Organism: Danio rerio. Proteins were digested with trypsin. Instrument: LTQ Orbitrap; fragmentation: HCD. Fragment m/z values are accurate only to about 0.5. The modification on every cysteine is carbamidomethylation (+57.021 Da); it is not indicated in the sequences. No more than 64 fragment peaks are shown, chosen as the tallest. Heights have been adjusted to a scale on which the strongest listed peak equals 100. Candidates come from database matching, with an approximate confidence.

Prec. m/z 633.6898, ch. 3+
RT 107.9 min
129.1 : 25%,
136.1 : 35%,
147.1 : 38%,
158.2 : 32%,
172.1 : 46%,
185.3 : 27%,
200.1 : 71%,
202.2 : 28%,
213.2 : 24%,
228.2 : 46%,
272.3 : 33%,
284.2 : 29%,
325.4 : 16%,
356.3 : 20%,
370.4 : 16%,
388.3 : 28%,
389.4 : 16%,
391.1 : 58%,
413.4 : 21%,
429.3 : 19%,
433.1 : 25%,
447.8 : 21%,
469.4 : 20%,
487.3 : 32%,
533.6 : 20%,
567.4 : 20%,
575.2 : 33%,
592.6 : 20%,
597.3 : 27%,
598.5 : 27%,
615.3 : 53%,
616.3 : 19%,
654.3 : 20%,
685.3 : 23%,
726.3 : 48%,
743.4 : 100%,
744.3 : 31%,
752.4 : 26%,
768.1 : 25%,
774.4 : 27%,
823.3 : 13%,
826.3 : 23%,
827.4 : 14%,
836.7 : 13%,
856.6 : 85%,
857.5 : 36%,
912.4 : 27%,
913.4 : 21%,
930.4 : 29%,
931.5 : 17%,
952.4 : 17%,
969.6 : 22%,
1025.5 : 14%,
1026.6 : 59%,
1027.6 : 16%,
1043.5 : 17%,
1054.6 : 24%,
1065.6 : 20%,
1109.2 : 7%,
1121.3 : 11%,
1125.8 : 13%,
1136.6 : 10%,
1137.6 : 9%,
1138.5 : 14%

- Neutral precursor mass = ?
  Mass (neutral) 1898.048 Da, computed as (m/z − 1.00728) × 3.

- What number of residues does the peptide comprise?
  It has 17 residues.

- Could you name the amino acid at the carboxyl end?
  K = lysine.

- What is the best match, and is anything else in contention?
  #1 NLQTSTEVGLIQQVLQK (99%)

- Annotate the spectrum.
  y1-H2O+	129.1
y1+	147.1
a2+	200.1
b2+	228.2
b3+	356.3
y3+	388.3
y4+	487.3
y5+	615.3
y5+ isotope	616.3
y6+	743.4
y6+ isotope	744.3
b7+	774.4
y15++	836.7
y7+	856.6
y7+ isotope	857.5
b9-H2O+	912.4
b9+	930.4
b9+ isotope	931.5
y8+	969.6
b10-H2O+	1025.5
y9+	1026.6
y9+ isotope	1027.6
b10+	1043.5
y10+	1125.8